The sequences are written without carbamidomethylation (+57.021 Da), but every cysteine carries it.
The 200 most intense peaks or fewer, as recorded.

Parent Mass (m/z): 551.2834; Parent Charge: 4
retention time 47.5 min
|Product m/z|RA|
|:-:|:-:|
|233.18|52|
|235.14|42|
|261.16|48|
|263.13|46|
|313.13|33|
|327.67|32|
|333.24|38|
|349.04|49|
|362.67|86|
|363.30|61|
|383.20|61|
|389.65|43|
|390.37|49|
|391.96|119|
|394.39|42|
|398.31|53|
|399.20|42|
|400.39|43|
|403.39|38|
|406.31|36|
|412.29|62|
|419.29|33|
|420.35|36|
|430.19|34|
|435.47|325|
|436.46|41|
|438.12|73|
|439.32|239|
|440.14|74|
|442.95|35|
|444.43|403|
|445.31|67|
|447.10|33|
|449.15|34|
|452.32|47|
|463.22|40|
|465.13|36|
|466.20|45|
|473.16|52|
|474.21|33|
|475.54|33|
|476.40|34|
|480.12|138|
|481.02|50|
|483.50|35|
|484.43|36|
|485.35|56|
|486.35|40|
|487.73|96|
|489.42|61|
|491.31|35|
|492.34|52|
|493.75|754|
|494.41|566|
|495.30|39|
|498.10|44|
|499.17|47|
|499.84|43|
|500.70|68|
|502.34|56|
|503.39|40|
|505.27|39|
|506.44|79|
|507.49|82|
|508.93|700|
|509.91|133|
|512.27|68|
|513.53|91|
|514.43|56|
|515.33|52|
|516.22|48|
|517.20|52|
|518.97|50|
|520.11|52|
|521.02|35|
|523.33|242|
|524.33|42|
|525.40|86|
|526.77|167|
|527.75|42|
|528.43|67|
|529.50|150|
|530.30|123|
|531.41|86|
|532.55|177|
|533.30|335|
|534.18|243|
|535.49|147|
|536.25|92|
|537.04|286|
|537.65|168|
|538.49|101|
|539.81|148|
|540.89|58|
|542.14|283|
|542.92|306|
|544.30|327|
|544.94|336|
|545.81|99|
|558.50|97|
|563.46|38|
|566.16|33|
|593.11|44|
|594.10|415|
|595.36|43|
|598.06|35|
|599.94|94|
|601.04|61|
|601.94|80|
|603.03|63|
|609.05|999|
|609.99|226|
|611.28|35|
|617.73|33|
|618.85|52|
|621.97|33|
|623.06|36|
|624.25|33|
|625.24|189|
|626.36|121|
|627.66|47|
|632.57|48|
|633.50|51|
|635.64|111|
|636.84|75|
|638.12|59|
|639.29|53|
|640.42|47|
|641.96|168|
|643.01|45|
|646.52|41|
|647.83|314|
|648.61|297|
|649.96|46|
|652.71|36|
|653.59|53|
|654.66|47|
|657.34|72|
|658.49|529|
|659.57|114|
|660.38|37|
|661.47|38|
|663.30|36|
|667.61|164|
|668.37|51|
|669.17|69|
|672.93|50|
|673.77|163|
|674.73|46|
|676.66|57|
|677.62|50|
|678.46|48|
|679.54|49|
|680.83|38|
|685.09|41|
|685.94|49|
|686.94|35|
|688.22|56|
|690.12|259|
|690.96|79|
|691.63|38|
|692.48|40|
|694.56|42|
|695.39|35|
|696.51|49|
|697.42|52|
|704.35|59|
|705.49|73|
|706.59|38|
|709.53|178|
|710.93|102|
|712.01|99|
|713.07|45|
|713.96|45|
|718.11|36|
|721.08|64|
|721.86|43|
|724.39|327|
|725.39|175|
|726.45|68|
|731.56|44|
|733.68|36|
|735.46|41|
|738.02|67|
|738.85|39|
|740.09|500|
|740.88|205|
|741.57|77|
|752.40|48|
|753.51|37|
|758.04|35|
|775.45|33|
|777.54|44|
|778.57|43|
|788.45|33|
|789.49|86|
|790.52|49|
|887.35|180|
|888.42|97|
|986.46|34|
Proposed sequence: PHNYLVYVEAFSQHAITGR, near certain, 99%
PTMs: none
Calculated monoisotopic mass: 2201.1018 Da
Mass error: +1.2 ppm
Neutral mass: 2201.104 Da
Peptide ends: one end was not made by the enzyme
Peaks accounted for: 235.14 -> b2; 362.67 -> b6++; 391.96 -> y7++; 435.47 -> y8++; 444.43 -> b7++; 493.75 -> y13+++ or b8++; 508.93 -> y9++; 512.27 -> b4; 526.77 -> y14+++; 544.30 -> y10++; 558.50 -> b9++; 594.10 -> b10++; 609.05 -> y11++; 625.24 -> b5; 658.49 -> y12++; 667.61 -> b11++; 710.93 -> b12++; 724.39 -> b6; 725.39 -> b6 M+1; 740.09 -> y13++; 789.49 -> y14++; 887.35 -> b7; 888.42 -> b7 M+1

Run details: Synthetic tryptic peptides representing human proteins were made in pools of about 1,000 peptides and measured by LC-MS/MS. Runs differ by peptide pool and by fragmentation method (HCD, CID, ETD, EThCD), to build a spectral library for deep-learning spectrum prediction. Experimental condition: run type: standard; material: synthetic tryptic peptide pool. The measurements used Orbitrap Fusion ETD as the mass spectrometer and CID for fragmentation. The fragment scans are low resolution (about ±0.5 m/z). Material: synthetic peptides.